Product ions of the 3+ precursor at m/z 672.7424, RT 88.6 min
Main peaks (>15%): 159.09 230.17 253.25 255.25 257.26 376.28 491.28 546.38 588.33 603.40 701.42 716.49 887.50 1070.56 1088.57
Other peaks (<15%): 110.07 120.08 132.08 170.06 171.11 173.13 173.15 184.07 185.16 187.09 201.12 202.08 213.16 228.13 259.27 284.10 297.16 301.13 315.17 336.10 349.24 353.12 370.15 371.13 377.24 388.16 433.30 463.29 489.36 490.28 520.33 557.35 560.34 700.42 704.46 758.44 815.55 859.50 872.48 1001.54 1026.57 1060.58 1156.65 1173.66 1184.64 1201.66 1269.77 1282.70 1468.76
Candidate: (+229.16)-FNPLWNSLVLGGIK(+229.16) 99%
PTMs: a TMT 6/10/11-plex tag on the N-terminus and a TMT 6/10/11-plex tag on K14; Elemental formula: C91[13C]8H156N20[15N]2O22; Calculated monoisotopic mass: 2015.1974 Da; Precursor error: +4.0 ppm; Matched intensity: 79%; Bond coverage: 13 of 13; Order taken from the database: none
Explained peaks: 376.28 is y(1) | 489.36 is y(2) | 546.38 is y(3) | 603.40 is y(4) | 716.49 is y(5) | 815.55 is y(6) | 377.24 is b(1) | 491.28 is b(2) | 588.33 is b(3) | 701.42 is b(4) | 887.50 is b(5) | 1001.54 is b(6) | 1088.57 is b(7) | 1201.66 is b(8) | 1070.56 is b(7)-H2O | 1184.64 is b(8)-NH3 | 349.24 is a(1) | 463.29 is a(2) | 560.34 is a(3) | 859.50 is a(5) | 1060.58 is a(7) | 1173.66 is a(8) | 171.11 is int. LG | 173.13 is int. SL-CO | 184.07 is int. NS-H2O | 185.16 is int. LV-CO | 201.12 is int. SL | 202.08 is int. NS | 213.16 is int. LV | 228.13 is int. LGG | 297.16 is int. NSL-H2O | 301.13 is int. WN | 315.17 is int. NSL | 370.15 is int. WNS-H2O | 388.16 is int. WNS | 120.08 is immonium F | 159.09 is immonium W | 230.17 is whole tag

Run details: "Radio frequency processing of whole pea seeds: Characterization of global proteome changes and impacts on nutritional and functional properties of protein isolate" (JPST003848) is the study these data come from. Sample origin: Lathyrus oleraceus subsp. oleraceus. Sample conditions: material: seed protein isolate. Protease used: trypsin. The instrument was Q Exactive.